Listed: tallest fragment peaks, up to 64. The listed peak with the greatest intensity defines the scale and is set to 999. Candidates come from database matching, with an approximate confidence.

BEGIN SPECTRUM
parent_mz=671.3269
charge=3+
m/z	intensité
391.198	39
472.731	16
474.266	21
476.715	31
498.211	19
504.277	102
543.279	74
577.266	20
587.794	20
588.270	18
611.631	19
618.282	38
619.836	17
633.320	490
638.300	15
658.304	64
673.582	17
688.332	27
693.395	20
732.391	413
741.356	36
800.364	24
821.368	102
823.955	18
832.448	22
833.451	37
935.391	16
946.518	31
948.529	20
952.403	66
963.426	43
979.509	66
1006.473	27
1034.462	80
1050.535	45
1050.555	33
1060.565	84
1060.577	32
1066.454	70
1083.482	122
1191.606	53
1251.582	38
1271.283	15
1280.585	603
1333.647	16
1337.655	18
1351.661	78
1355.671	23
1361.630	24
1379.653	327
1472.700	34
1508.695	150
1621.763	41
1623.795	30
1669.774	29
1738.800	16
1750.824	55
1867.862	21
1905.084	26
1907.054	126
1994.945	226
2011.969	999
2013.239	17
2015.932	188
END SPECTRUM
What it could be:
1. KDVDEAYMNK[hydroxyisobutyryl]VELESR [good, 90%]
PTMs: hydroxyisobutyrylation on K10
Formula: C85H138N22O32S
Precursor mass error: +1.0 ppm
Explained intensity: 68%
Backbone bonds with an ion: 10 of 15
Species: Mus musculus
Ions assigned: y3 at 391.198, y4 at 504.277, y9-NH3++ at 587.794, y5 at 633.320, b6 at 658.304, y6 at 732.391, b7 at 821.368, b8-NH3 at 935.391, y7 at 946.518, b8 at 952.403, y8 at 1060.565, b9 at 1066.454, y9 at 1191.606, b10 at 1280.585, a11 at 1351.661, b11-H2O at 1361.630, b11 at 1379.653, b12 at 1508.695, y13 at 1669.774, b14 at 1750.824, precursor at 2011.969

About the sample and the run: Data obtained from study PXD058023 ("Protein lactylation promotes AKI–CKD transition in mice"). Taxonomy: Mus musculus. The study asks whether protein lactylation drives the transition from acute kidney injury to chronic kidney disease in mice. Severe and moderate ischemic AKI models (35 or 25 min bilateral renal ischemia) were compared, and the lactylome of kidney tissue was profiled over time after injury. Sample details: material: kidney. Proteins were cut into peptides with trypsin. The experiment used timsTOF Pro as its mass spectrometer. Peaks come from MaxQuant's processed lists, in which most multiply charged fragments are given as 1+.